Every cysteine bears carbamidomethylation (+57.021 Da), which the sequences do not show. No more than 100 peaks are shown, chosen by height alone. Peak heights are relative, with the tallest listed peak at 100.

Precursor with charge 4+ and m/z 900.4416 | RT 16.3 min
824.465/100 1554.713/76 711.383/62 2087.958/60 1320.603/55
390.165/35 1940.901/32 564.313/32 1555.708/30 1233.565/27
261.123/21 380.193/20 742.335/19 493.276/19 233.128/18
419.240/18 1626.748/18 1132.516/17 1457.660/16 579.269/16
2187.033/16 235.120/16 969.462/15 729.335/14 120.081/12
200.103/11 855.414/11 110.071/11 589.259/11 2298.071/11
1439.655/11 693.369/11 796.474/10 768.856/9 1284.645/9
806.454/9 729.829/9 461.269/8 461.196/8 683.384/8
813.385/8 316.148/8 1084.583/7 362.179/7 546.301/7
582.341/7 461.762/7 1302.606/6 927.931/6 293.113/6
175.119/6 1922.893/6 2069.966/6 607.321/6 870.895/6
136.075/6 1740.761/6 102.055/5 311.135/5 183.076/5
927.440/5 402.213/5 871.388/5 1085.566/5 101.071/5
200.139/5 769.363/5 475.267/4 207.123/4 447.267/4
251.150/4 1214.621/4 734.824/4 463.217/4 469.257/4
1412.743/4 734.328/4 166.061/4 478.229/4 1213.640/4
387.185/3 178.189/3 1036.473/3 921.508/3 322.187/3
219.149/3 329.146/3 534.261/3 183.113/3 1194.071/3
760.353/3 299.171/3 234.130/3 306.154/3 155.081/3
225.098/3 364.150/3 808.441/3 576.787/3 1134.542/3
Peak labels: 175.12 y1 | 322.19 y2 | 419.24 y3 | 579.27 y4 | 742.34 y5 | 855.41 y6 | 969.46 y7 | 1132.52 y8 | 1233.57 y9 | 1320.60 y10 | 1457.66 y11 | 729.34 y11^2+ | 1554.71 y12 | 813.39 y13^2+ | 1740.76 y14 | 870.90 y14^2+ | 927.44 y15^2+ | 1940.90 y16 | 2087.96 y17 | 2187.03 y18 | 380.19 b3 | 493.28 b4 | 564.31 b5 | 711.38 b6 | 824.47 b7 | 921.51 b8 | 461.27 b8^2+ | 1084.58 b9 | 1213.64 b10 | 607.32 b10^2+ | 1284.65 b11 | 402.21 y3-NH3 | 1302.61 y10-H2O | 1439.66 y11-H2O | 768.86 y12-H2O^2+ | 1922.89 y16-H2O | 2069.97 y17-H2O | 2298.07 y19-NH3 | 362.18 b3-H2O | 475.27 b4-H2O | 546.30 b5-H2O | 693.37 b6-H2O | 806.45 b7-H2O | 102.06 a1 | 683.38 a6 | 796.47 a7 | 200.10 internal AQ | 207.12 internal PH-CO | 225.10 internal HS | 233.13 internal PY-CO | 235.12 internal PH | 251.15 internal IH | 261.12 internal PY | 293.11 internal YE | 299.17 internal AQV | 306.15 internal APH | 311.14 internal EAQ-H2O | 316.15 internal SLD | 329.15 internal EAQ | 364.15 internal YEA | 387.19 internal SLDA | 390.17 internal PYE | 463.22 internal FSLD | 469.26 internal HLAF | 589.26 internal PYEAQ | 101.07 immonium Q | 110.07 immonium H | 120.08 immonium F | 136.08 immonium Y | 234.13 internal PY-CO M+1 | 769.36 y12-H2O^2+ M+1 | 1555.71 y12 M+1
Top hit: EIHLAFLPYEAQVFSLDAPHSTYNLYCPFR [99%]
Modifications: only the fixed ones | Elemental formula: C169H240N40O46S | Theoretical neutral mass: 3597.7391 Da | Matched intensity: 89% | Cleavages seen: 27 of 29 | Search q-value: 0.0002 | Measured neutral mass: 3597.737 Da | Residues whose order the peaks leave open: E1-H3

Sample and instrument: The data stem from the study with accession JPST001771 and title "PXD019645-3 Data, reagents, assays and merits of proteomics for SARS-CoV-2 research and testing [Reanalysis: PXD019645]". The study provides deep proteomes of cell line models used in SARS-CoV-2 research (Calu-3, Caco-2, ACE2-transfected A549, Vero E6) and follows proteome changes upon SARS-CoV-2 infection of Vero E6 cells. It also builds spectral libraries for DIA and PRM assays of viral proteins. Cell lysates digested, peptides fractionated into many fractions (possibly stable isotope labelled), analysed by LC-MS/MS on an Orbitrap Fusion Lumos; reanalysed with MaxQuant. Experimental condition: material: cells. Proteins were subjected to digestion with trypsin. Acquisition instrument: Orbitrap Fusion Lumos.